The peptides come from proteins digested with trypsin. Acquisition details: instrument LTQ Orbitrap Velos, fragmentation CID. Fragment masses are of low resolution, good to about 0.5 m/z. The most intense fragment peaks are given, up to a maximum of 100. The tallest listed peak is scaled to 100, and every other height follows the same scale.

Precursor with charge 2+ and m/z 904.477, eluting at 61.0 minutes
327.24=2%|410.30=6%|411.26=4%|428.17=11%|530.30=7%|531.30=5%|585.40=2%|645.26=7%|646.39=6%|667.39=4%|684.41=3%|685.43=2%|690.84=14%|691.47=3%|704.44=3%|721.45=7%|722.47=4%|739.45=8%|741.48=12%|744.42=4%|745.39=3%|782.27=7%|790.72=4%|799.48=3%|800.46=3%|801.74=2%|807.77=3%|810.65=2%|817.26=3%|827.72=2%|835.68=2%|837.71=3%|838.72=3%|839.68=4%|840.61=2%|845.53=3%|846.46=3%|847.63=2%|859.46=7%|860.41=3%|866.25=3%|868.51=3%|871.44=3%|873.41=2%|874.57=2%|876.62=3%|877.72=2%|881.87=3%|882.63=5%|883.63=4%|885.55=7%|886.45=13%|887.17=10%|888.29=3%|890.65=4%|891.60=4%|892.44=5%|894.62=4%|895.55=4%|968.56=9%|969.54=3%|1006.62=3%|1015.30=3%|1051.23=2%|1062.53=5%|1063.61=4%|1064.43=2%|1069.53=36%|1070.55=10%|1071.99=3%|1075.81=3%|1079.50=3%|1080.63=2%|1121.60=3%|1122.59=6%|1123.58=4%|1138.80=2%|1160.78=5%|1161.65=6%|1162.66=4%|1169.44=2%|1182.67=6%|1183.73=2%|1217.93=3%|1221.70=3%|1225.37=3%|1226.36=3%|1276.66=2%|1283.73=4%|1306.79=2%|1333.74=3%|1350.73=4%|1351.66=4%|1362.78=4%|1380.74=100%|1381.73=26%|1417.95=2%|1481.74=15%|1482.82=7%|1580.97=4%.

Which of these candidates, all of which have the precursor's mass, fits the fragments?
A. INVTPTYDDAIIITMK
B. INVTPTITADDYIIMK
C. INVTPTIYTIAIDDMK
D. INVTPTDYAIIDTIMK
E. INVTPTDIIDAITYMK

Candidate B. b and y ion matches: 11 for A, 18 for B, 13 for C, 12 for D and 11 for E.

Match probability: 99%
Peaks accounted for: 327.24 [b3], 410.30 [b4-18], 428.17 [b4], 667.39 [y5], 690.84 [y12^2+], 721.45 [b7-18], 739.45 [b7], 741.48 [y13^2+], 968.56 [y8], 969.54 [y8 iso1], 1069.53 [y9], 1070.55 [y9 iso1], 1182.67 [y10], 1183.73 [y10 iso1], 1276.66 [a12], 1283.73 [y11], 1362.78 [y12-18], 1380.74 [y12], 1381.73 [y12 iso1], 1481.74 [y13], 1482.82 [y13 iso1]